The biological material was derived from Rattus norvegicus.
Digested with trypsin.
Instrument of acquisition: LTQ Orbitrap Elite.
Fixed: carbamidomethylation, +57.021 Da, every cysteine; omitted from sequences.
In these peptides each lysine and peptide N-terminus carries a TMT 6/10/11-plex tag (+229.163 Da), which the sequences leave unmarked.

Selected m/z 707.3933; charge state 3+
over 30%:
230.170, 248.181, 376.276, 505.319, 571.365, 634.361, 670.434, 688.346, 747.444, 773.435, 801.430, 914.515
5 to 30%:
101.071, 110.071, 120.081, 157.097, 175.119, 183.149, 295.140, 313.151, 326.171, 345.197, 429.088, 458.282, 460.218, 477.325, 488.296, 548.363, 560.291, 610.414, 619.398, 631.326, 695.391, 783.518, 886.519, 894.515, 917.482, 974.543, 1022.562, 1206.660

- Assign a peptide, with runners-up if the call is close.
  EGGSAGLIPSQFLEEK
Match probability: 99%

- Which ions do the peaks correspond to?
  801.430 b7; 688.346 b6; 914.515 b8; 376.276 y1; 230.170 whole tag; 634.361 y3; 773.435 a7; 505.319 y2; 747.444 y4; 894.515 y5; 313.151 int. PSQ; 1206.660 y8; 295.140 int. PSQ-H2O; 488.296 y2-NH3; 101.071 imm(Q); 886.519 a8; 120.081 imm(F); 631.326 b5; 460.218 int. PSQF; 560.291 b4

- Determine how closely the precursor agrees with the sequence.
  The calculated m/z comes out at 707.3928, for an error of +0.7 ppm.

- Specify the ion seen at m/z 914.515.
  m/z: 914.515 | Ion: b8 | Description: the first 8 residues (EGGSAGLI), charge 1+